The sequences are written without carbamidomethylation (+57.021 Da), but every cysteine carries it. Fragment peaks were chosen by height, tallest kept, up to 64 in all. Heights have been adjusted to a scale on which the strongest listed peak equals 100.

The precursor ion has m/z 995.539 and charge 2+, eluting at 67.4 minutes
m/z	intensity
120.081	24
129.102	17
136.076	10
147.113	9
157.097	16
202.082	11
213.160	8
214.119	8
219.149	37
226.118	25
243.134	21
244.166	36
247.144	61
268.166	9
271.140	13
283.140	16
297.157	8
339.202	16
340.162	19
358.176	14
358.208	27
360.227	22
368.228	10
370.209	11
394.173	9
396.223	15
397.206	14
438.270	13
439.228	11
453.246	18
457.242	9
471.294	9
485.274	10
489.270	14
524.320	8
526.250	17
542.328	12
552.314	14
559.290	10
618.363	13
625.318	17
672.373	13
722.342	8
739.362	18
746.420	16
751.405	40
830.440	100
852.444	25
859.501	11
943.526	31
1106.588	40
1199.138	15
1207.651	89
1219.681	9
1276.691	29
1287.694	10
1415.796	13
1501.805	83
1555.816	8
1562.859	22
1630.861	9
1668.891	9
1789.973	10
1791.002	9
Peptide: FVIEPQGLYLPTFLN[-17.0265]AGK [0.70]
Neutral mass: 1989.063 Da
Annotated peaks:
830.440 → y8
1501.805 → y14
247.144 → b2
1106.588 → y10
751.405 → y14 2+
219.149 → a2
943.526 → y9
1276.691 → y12
226.118 → internal PQ
120.081 → imm F
360.227 → b3
243.134 → internal IE
129.102 → y1-H2O
283.140 → internal PQG
396.223 → internal PQGL
358.176 → internal FLN[-17.0265]
489.270 → b4
672.373 → internal PQGLYL
559.290 → internal PQGLY
485.274 → y5
136.076 → imm Y
1630.861 → y15
1219.681 → y11
147.113 → y1
213.160 → internal VI

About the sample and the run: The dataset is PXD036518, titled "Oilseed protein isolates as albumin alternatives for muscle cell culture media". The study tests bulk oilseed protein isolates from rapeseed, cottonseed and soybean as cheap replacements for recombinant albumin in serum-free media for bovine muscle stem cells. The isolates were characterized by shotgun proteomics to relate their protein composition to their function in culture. Conditions of this sample: organism: Brassica napus; material: rapeseed protein isolate; extract: alkaline extraction, acid precipitation, soluble at pH 7.2, ultrafiltration 3 kDa. The proteins were cleaved with trypsin. Spectra were acquired by HCD fragmentation; the instrument was Orbitrap Exploris 480.